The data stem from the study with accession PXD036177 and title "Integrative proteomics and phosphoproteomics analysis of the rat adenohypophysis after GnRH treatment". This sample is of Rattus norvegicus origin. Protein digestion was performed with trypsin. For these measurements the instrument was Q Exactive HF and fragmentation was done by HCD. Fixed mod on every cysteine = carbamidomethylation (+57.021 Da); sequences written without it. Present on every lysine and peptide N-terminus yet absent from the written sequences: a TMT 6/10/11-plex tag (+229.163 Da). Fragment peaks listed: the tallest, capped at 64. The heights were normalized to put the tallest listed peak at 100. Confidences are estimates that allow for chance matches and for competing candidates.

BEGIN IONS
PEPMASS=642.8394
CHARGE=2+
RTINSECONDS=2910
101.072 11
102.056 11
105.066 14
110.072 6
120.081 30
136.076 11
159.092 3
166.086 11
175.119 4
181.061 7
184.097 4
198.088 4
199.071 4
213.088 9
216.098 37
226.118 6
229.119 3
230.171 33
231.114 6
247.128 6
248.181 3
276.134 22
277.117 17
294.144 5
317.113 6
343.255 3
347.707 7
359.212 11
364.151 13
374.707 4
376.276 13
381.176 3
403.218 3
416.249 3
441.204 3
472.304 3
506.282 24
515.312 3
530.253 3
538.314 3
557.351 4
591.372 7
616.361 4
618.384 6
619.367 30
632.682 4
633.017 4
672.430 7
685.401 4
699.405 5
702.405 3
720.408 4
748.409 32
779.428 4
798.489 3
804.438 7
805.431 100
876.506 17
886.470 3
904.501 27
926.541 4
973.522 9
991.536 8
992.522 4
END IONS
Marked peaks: 166.086 is y1 +F, 294.144 is y2 +Q, 381.176 is y3 +S, 359.212 is b1 +E, 506.282 is b2 +F, 619.367 is b3 +I, 748.409 is b4 +E, 805.431 is b5 +G, 904.501 is b6 +V, 991.536 is b7 +S, 276.134 is y2-H2O, 277.117 is y2-NH3, 364.151 is y3-NH3, 973.522 is b7-H2O, 591.372 is a3, 876.506 is a6, 198.088 is int. SQ-H2O, 216.098 is int. SQ, 101.072 is immonium Q, 102.056 is immonium E, 120.081 is immonium F, 230.171 is cleaved tag
Top hit: EFIEGVSQF
Probability: 0.99
Chemical formula: C57[13C]4H90N11[15N]O18 | Theoretical neutral mass: 1283.6601 Da | Explained intensity: 69% | Protein match: Calcineurin subunit B type 1 (Ppp3r1, P63100) | Position in protein: 74-82 | Precursor neutral mass: 1283.664 Da | Residues whose order the peaks leave open: none